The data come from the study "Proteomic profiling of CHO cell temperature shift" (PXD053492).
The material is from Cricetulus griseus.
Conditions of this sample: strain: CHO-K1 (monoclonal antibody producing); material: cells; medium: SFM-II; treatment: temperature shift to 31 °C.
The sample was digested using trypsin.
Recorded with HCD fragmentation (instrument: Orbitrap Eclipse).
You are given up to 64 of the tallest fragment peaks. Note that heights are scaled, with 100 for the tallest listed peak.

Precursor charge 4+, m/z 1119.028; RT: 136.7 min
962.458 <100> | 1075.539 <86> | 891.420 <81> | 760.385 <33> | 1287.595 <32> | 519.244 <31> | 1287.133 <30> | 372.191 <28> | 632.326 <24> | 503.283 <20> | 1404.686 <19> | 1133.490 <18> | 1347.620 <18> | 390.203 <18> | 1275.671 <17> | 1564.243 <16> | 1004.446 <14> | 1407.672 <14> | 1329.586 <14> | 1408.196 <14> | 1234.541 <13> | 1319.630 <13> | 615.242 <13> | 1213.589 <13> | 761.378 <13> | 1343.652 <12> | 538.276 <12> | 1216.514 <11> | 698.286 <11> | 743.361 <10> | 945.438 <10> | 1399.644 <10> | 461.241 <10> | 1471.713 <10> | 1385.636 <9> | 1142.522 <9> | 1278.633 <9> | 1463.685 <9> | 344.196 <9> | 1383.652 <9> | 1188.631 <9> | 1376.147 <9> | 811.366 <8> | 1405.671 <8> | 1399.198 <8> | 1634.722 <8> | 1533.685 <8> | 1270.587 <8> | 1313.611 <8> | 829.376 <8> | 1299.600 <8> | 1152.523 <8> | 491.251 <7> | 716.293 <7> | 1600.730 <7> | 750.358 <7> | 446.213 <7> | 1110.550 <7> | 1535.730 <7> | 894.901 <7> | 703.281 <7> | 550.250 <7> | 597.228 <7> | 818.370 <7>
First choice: EFLEPDSWETLGQQQ(-nh3)LFTEEELKEYESIIAM(ox)QENELK
Estimated confidence: 10%
Alternative assignments: EFLEPDSWETLGQ(-nh3)QQLFTEEELKEYESIIAM(ox)QENELK [10%]; EFLEPDSWETLGQQ(-nh3)QLFTEEELKEYESIIAM(ox)QENELK [10%]
The site of the modification is ambiguous.
Annotation for the leading candidate: y6+ at 760.39; b4+ at 519.24; b3-H2O+ at 372.19; y5+ at 632.33; y4+ at 503.28; b9+ at 1133.49; b11+ at 1347.62; b3+ at 390.20; b8+ at 1004.45; b11-H2O+ at 1329.59; b10+ at 1234.54; internal-PDSWE at 615.24; b10-H2O+ at 1216.51; y6-NH3+ at 743.36; y35+++ at 1399.64; a4+ at 491.25; internal-PDSWET at 716.29; internal-KEYE at 550.25; b7+ at 818.37